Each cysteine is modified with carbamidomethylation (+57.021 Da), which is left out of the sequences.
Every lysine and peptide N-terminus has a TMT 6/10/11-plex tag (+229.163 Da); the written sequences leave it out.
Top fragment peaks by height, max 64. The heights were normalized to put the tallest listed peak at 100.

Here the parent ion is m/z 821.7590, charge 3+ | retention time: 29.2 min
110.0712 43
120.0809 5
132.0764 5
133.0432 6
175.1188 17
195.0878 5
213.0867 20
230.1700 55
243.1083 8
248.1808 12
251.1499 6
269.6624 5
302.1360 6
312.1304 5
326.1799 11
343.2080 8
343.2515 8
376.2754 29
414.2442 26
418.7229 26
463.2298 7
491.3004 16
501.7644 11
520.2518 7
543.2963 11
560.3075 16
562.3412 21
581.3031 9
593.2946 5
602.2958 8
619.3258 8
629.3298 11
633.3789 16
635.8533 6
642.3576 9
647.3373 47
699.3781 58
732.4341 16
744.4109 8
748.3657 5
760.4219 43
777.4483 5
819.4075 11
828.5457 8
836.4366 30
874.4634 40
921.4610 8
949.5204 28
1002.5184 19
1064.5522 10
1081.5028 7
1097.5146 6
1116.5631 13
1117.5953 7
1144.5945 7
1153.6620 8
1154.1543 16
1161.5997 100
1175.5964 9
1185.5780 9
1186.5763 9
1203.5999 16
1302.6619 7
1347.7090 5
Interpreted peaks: 175.1188 [y1], 343.2080 [y3], 414.2442 [y4], 642.3576 [y6], 699.3781 [y7], 836.4366 [y8], 418.7229 [y8++], 949.5204 [y9], 1064.5522 [y10], 1161.5997 [y11], 581.3031 [y11++], 1347.7090 [y13], 343.2515 [b1], 560.3075 [b3], 647.3373 [b4], 760.4219 [b5], 874.4634 [b6], 1002.5184 [b7], 1116.5631 [b8], 1203.5999 [b9], 1302.6619 [b10], 326.1799 [y3-NH3], 819.4075 [y8-NH3], 629.3298 [b4-H2O], 1185.5780 [b9-H2O], 1186.5763 [b9-NH3], 1175.5964 [a9], 195.0878 [internal-HG], 213.0867 [internal-PD], 243.1083 [internal-NQ], 251.1499 [internal-IH], 463.2298 [internal-PDIH], 520.2518 [internal-PDIHG], 110.0712 [Imm-H], 133.0432 [Imm-C(cam)], 230.1700 [whole tag]
Leading candidate: LGCSLNQNSVPDIHGVEAPAR, secure
Formula: C101[13C]4H172N31[15N]O34S
Error: +0.5 ppm
Matched intensity: 74%
Cleavages seen: 17 of 20
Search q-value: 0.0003
Organism: Homo sapiens
Observed mass: 2462.255 Da
Order taken from the database: G2-C3, V16-E17, P19-A20

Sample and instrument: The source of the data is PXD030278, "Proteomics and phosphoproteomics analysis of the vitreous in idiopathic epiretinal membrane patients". The sample derives from Homo sapiens. Peptides were generated by digestion with trypsin. Data were collected with HCD fragmentation on Orbitrap Exploris 480.